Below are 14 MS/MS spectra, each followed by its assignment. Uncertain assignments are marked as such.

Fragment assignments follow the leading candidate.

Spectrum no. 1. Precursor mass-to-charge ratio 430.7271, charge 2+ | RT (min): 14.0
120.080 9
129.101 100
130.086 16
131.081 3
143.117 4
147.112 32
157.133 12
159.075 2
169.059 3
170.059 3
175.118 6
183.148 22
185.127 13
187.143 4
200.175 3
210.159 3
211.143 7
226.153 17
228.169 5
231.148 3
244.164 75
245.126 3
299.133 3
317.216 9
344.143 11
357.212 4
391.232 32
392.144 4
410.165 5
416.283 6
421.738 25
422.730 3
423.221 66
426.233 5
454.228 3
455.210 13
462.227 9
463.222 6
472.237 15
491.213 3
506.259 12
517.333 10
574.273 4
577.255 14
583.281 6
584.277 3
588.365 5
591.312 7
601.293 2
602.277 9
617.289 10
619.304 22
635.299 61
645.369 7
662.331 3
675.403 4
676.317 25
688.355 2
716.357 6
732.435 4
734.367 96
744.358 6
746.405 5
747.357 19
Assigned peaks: 175.118 y1; 462.227 y4; 577.255 y5; 676.317 y6; 747.357 y7; 185.127 b2; 157.133 a2
Match: IAVDSAER
ID confidence: 80%
Precursor neutral mass: 859.440 Da

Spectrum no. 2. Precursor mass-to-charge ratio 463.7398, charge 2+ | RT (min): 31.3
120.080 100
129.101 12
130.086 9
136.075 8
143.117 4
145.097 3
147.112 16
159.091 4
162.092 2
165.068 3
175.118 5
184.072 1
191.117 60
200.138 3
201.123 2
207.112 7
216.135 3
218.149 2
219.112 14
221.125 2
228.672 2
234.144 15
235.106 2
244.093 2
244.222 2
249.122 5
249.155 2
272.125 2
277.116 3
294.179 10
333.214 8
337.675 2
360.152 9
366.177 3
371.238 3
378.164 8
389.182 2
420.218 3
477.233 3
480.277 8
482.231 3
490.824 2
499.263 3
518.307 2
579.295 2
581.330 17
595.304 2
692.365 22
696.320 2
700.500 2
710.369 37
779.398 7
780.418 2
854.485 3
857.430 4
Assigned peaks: 175.118 y1; 371.238 y3; 518.307 y4; 692.365 y6; 779.398 y7; 235.106 b2; 207.112 a2; 120.080 Imm-F
Match: FSSSFPVR
ID confidence: 65%
Precursor neutral mass: 925.465 Da

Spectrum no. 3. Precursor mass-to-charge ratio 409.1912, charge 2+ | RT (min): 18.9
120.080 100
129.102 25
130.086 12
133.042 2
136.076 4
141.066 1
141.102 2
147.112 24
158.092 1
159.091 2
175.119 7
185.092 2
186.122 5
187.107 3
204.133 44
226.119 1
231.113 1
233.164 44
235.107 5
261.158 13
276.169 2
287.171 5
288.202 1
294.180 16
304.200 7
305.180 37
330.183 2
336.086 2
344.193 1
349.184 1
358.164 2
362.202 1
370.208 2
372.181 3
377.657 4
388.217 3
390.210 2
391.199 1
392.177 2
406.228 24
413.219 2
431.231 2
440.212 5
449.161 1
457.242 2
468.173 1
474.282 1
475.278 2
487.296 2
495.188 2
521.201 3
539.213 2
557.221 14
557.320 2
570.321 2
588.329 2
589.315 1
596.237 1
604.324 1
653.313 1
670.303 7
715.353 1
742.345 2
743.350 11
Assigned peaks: 147.112 y1; 204.133 y2; 305.180 y3; 670.303 y6; 235.107 b2; 129.102 y1-H2O; 130.086 y1-NH3; 186.122 y2-H2O; 187.107 y2-NH3; 287.171 y3-H2O; 495.188 b4-H2O; 596.237 b5-H2O; 120.080 Imm-F; 136.076 Imm-Y
Match: FSYDTGK
ID confidence: 75%
Precursor neutral mass: 816.368 Da

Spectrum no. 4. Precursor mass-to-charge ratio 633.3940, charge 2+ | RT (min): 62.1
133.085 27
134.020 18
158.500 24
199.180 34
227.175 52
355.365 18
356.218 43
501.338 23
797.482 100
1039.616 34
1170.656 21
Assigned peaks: 797.482 y7; 1039.616 y9; 227.175 b2; 356.218 b3; 199.180 a2
Match: ILEIPLILADR
ID confidence: 75%
Precursor neutral mass: 1264.773 Da

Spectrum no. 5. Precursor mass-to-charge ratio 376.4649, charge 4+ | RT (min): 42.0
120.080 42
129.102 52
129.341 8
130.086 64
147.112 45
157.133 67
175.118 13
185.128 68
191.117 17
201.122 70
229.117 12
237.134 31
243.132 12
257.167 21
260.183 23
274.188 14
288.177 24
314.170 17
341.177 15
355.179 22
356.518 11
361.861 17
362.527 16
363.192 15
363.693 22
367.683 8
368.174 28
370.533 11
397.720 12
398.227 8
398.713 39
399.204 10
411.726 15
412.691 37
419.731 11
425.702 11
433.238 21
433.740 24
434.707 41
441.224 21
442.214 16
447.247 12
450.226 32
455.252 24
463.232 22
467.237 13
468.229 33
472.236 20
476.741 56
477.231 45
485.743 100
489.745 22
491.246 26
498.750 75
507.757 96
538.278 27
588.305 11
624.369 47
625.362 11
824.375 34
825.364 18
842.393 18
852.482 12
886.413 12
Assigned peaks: 147.112 y1; 624.369 y5; 852.482 y7; 237.134 b2; 368.174 b3; 467.237 b4; 538.278 b5; 129.102 y1-H2O; 130.086 y1-NH3; 120.080 Imm-F
Match: VHMVAIDIFTTKK
ID confidence: 85%
Calculated mass: 1501.8327 Da
Precursor neutral mass: 1501.830 Da
Residues the ladder does not order: V1-H2, D7-I8, F9-K12

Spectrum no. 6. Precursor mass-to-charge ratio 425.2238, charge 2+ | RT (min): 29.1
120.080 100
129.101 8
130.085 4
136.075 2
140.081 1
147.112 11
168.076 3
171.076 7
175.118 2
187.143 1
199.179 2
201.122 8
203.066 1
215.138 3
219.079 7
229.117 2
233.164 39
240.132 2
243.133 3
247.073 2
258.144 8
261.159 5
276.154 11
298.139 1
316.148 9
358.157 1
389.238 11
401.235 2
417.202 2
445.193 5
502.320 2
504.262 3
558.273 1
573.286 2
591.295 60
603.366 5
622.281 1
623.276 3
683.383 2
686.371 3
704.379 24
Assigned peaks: 147.112 y1; 276.154 y2; 389.238 y3; 502.320 y4; 603.366 y5; 247.073 b2; 129.101 y1-H2O; 130.085 y1-NH3; 258.144 y2-H2O; 219.079 a2
Match: DMTLIEK
ID confidence: 90%
Calculated mass: 848.4314 Da
Precursor neutral mass: 848.433 Da
Residues the ladder does not order: D1-M2

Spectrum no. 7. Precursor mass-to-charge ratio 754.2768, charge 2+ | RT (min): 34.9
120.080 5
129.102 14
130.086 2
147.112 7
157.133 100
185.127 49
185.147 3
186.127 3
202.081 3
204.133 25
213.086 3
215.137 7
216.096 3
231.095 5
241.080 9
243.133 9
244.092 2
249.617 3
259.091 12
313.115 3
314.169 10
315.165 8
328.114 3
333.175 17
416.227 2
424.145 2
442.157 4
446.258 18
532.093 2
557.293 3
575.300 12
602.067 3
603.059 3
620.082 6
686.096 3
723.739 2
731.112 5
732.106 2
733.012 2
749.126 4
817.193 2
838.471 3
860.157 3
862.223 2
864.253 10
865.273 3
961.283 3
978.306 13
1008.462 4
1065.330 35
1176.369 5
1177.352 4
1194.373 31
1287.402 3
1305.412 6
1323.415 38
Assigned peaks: no assignments
Match: none found
Precursor neutral mass: 1506.539 Da

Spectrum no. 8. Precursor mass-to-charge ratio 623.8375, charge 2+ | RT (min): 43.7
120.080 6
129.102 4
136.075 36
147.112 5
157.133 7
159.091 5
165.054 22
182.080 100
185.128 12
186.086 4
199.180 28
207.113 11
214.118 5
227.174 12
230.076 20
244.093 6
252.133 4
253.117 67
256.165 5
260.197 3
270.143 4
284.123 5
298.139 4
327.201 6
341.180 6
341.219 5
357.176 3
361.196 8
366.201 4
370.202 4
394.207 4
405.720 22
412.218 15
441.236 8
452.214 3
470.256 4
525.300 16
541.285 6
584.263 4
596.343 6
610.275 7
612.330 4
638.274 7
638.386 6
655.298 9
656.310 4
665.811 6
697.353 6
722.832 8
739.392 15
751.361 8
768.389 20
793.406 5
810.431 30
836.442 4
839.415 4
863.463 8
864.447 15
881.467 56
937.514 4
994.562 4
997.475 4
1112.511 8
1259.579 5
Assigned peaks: no assignments
Match: no reliable match
Precursor neutral mass: 1245.660 Da

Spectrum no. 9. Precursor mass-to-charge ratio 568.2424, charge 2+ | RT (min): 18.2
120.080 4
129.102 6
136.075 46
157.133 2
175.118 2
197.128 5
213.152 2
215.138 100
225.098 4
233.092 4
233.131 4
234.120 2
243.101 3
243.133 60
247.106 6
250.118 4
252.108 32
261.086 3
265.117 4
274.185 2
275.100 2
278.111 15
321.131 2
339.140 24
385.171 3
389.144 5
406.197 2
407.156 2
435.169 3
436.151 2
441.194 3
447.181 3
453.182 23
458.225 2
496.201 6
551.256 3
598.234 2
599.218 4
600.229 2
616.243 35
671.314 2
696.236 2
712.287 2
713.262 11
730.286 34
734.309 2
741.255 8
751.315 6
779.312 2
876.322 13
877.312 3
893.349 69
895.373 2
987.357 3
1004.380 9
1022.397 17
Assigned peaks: no assignments
Match: no peptide assigned
Precursor neutral mass: 1134.470 Da

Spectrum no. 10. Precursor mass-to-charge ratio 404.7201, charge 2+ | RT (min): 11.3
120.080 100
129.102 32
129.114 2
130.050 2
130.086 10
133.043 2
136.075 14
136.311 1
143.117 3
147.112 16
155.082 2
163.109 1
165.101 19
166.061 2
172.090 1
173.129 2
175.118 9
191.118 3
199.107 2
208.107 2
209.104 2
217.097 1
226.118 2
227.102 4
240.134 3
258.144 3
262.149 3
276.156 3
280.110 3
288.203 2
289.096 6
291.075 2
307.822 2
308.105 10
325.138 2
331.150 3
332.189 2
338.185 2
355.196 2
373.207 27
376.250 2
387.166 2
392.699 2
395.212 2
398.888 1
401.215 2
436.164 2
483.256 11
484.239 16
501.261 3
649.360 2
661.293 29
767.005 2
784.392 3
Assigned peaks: no assignments
Match: no confident match
Precursor neutral mass: 807.426 Da

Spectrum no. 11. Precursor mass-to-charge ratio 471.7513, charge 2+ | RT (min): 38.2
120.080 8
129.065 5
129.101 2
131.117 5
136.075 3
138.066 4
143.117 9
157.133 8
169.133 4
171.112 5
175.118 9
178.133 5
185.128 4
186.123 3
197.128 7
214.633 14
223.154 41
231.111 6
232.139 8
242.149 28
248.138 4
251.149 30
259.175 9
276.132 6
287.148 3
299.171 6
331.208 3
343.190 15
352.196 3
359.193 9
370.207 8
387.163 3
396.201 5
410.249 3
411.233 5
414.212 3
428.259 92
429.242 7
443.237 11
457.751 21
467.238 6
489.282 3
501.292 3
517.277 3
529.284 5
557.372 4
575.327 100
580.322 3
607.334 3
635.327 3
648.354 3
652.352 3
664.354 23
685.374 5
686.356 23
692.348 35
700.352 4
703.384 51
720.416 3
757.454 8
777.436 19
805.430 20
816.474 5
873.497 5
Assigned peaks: no assignments
Match: unknown
Precursor neutral mass: 941.488 Da

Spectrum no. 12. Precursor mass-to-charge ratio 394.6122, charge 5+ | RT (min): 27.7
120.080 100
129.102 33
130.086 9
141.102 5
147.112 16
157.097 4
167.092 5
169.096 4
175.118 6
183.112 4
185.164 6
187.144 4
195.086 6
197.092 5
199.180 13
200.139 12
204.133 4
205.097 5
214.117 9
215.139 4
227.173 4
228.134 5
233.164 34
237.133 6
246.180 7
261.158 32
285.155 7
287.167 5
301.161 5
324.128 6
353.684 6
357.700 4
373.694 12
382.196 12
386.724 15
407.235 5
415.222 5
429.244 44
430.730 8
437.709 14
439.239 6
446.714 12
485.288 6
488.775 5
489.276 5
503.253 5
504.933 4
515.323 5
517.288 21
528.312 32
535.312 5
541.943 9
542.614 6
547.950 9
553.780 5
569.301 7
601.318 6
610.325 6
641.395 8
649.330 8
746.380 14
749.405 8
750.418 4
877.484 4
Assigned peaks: no assignments
Match: none found
Precursor neutral mass: 1968.025 Da

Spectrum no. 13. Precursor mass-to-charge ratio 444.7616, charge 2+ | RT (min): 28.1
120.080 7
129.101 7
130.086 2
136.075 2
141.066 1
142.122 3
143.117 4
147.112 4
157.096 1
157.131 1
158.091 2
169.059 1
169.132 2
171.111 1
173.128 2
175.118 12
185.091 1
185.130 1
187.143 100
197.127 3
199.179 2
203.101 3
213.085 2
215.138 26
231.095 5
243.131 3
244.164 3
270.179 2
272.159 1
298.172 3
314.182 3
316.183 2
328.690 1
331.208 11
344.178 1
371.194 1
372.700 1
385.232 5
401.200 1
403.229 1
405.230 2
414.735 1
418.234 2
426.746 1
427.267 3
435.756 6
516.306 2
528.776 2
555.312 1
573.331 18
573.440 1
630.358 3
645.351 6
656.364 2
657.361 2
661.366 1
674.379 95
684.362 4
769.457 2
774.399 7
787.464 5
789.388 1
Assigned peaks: 175.118 y1; 331.208 y3; 573.331 y5; 674.379 y6; 787.464 y7; 215.138 b2; 316.183 b3; 158.091 y1-NH3; 314.182 y3-NH3; 427.267 y4-NH3; 656.364 y6-H2O; 657.361 y6-NH3; 328.690 y6-H2O²⁺; 769.457 y7-H2O; 385.232 y7-H2O²⁺; 197.127 b2-H2O; 298.172 b3-H2O; 187.143 a2; 435.756 prec-H2O²⁺; 129.101 int(GV-CO); 143.117 int(LG-CO); 157.096 int(GV); 171.111 int(LG); 203.101 int(TE-CO); 213.085 int(TE-H2O); 231.095 int(TE); 243.131 int(EL); 270.179 int(LGV); 344.178 int(LTE); 401.200 int(TELG)
Match: TLTELGVR
ID confidence: 80%
Precursor neutral mass: 887.509 Da

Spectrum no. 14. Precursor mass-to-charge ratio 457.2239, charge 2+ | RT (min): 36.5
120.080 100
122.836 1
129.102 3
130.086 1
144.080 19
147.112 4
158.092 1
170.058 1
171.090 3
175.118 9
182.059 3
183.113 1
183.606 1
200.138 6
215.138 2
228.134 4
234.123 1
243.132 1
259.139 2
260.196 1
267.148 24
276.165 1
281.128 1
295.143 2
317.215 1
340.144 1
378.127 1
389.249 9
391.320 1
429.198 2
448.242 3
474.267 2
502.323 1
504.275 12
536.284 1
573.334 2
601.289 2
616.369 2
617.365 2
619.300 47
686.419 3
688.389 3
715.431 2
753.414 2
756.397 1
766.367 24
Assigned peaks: 147.112 y1; 504.275 y4; 619.300 y5; 766.367 y6; 295.143 b2; 129.102 y1-H2O; 130.086 y1-NH3; 601.289 y5-H2O; 267.148 a2; 120.080 Imm-F
Match: FFDNDKK
ID confidence: 60%
Precursor neutral mass: 912.433 Da

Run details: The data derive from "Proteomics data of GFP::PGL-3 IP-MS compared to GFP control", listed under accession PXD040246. organism=Caenorhabditis elegans. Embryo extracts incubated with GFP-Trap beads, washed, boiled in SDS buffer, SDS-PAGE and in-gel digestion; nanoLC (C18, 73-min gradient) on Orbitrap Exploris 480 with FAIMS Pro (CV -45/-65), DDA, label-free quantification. Sample conditions: material: embryos; treatment: heat stress (26 °C); extract: GFP-Trap immunoprecipitation. Protease used: trypsin. Acquisition details: instrument Orbitrap Exploris 480, fragmentation HCD.